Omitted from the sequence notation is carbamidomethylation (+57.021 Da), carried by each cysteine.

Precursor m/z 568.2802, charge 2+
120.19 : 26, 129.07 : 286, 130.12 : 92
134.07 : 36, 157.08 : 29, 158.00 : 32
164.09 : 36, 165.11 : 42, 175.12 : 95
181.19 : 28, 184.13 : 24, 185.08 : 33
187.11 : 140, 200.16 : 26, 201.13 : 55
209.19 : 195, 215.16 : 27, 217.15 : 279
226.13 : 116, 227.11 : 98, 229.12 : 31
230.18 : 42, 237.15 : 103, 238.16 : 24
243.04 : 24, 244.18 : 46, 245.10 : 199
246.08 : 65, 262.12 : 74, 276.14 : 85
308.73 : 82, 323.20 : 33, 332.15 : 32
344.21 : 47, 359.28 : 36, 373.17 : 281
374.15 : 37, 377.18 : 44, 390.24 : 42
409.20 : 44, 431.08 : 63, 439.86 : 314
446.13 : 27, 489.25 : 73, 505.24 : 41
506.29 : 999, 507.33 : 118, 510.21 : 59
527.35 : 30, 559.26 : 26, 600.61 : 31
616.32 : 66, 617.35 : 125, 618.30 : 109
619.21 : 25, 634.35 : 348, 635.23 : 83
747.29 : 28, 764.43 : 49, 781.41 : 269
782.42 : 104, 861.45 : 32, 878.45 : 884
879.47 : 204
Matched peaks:
175.12	y1+
409.20	y3+
506.29	y4+
634.35	y5+
781.41	y6+
878.45	y7+
439.86	y7++
129.07	b2+
157.08	y1-H2O+
229.12	y2-NH3+
489.25	y4-NH3+
616.32	y5-H2O+
617.35	y5-NH3+
764.43	y6-NH3+
861.45	y7-NH3+
230.18	a3+
559.26	p-H2O++
120.19	immonium F
507.33	y4+ isotope
635.23	y5+ isotope
782.42	y6+ isotope
879.47	y7+ isotope
Peptide matches: {"AGEPFQPYAR": "confident"}
Modifications: none | Calculated monoisotopic mass: 1134.5458 Da | Precursor mass error: +0.0 ppm | Explained intensity: 59% | Backbone bonds with an ion: 7 of 9 | Protein match: Pyruvate synthase (MSMEG_4646, A0R171) | Residues: 439-448 | Species: Mycolicibacterium smegmatis | Observed mass: 1134.546 Da

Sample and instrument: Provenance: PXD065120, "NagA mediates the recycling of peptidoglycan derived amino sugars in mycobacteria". This sample is of Mycolicibacterium smegmatis origin. Sample details: material: whole cells; medium: Middlebrook 7H9; time: mid-exponential phase (OD600 0.8); genotype: nagA deletion mutant. Digested with trypsin. For these measurements the instrument was Orbitrap Fusion. Expect fragment mass errors of up to 0.5 m/z.